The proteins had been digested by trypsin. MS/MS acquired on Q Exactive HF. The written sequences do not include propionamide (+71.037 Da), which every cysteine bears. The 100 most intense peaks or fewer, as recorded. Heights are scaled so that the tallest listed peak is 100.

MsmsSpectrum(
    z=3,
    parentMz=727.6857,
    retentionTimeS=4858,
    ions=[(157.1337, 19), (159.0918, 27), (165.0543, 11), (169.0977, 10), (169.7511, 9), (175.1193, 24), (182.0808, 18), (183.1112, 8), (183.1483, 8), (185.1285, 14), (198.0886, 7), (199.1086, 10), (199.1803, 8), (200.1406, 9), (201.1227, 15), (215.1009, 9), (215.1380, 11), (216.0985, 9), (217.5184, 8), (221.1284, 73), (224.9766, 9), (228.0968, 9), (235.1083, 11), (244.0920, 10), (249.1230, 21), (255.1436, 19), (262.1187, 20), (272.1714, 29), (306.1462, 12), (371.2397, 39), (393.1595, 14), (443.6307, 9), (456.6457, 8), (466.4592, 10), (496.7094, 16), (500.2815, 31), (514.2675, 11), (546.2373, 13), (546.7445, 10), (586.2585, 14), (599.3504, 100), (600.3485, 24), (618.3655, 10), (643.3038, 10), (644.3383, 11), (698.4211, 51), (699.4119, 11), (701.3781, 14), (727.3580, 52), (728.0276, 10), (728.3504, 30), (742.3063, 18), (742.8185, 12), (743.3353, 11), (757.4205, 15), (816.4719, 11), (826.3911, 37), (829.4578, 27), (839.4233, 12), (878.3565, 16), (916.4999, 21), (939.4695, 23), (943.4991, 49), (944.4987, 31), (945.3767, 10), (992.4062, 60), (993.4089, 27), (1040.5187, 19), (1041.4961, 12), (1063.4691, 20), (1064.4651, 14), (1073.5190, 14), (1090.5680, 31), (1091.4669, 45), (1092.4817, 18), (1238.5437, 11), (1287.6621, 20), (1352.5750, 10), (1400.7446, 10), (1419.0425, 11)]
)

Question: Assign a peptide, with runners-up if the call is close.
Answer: ARNDEYENVFNMVVEVPR
Est. probability: 99%
Not ruled out: none close

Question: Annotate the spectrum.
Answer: y1 175.1193, internal EN-CO 216.0985, internal EN 244.0920, y2-NH3 255.1436, internal FN 262.1187, y2 272.1714, y3 371.2397, internal FNM 393.1595, b8^2 496.7094, y4 500.2815, b9^2 546.2373, b5 586.2585, y5 599.3504, y5 isotope 600.3485, y6 698.4211, b12^2 742.3063, y7 829.4578, b7 878.3565, y8 943.4991, y8 isotope 944.4987, b8 992.4062, b8 isotope 993.4089, y9 1090.5680, b9 1091.4669, b10 1238.5437, b11 1352.5750

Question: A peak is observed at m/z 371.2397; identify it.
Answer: The ion observed at m/z 371.2397 is y3. It represents the last 3 residues (VPR), charge 1+.

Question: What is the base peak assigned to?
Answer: The ion y5 gives the peak at m/z 599.3504; it corresponds to the last 5 residues (VEVPR), charge 1+.

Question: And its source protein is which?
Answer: inorganic diphosphatase (PPA2, A0A3Q1LXA8), residues 91 to 108.